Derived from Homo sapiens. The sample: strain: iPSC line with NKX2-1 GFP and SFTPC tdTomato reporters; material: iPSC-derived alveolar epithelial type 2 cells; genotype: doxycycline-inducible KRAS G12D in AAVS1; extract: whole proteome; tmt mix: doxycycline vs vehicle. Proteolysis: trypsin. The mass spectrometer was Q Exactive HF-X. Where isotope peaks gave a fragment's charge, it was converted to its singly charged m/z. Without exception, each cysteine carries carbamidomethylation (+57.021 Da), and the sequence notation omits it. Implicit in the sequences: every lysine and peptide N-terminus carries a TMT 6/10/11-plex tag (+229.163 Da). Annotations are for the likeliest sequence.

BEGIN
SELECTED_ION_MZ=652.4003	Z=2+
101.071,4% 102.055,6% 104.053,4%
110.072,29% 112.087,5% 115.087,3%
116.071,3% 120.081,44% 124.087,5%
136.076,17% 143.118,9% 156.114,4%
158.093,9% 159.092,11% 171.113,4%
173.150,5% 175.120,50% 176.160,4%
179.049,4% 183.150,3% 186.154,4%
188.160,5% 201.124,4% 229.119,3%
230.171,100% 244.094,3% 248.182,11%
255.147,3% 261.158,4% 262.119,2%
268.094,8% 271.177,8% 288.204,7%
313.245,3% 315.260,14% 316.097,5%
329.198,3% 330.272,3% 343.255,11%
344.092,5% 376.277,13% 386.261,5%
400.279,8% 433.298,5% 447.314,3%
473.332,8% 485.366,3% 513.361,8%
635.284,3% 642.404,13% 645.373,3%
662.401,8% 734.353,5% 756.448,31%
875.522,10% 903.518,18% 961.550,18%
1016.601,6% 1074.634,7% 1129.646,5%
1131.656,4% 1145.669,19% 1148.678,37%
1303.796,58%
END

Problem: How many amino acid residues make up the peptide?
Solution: 9 residues long.

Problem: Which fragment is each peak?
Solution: y1 +R at 175.120 | y2 +L at 288.204 | y5 +NFL at 662.401 | y8 +GLE at 961.550 | b1 +I at 343.255 | b2 +G at 400.279 | b3 +L at 513.361 | b4 +E at 642.404 | b5 +N at 756.448 | b6 +F at 903.518 | b7 +L at 1016.601 | y1-NH3 at 158.093 | y2-NH3 at 271.177 | y5-NH3 at 645.373 | a1 at 315.260 | a3 at 485.366 | a6 at 875.522 | precursor at 1303.796 | imm(E) at 102.055 | imm(R-NH3) at 112.087 | imm(F) at 120.081 | cleaved tag at 230.171

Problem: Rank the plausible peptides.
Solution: IGLENFLLR
Estimated confidence: 99%
Could also be: none in contention

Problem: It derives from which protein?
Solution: Sorting nexin-4 (SNX4, O95219), residues 156 to 164.

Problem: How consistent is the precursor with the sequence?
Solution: Calc. m/z 652.4004, error -0.2 ppm.